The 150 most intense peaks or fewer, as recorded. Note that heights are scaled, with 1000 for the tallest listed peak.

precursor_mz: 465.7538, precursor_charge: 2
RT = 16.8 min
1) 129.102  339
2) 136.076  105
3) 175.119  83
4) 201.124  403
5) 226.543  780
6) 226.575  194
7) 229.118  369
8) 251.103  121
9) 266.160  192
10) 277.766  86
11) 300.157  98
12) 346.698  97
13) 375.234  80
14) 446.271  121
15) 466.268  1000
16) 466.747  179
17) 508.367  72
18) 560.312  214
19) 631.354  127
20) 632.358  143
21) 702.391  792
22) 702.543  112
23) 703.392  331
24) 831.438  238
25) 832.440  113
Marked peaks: y1 175.119, y3 375.234, y4 446.271, y5 560.312, y6 631.354, y7 702.391, y8 831.438, b2 229.118, b3 300.157, a2 201.124, y7 isotope 703.392, y8 isotope 832.440
Top candidate: VEAANAVTR (almost certain)
Modified residues: none; Calculated mass: 929.4930 Da; Error: +0.0 ppm; Backbone bonds with an ion: 7 of 8; Taxon: Fervidobacterium changbaicum; Measured neutral mass: 929.493 Da; Order not fixed by the main ion series: V7-T8

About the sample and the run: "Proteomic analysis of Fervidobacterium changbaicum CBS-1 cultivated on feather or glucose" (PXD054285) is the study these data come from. Sample source (organism): Fervidobacterium changbaicum. Conditions of this sample: strain: CBS-1; genome: CP026721. The peptides result from digestion with trypsin. The spectra were recorded on Orbitrap Exploris 480.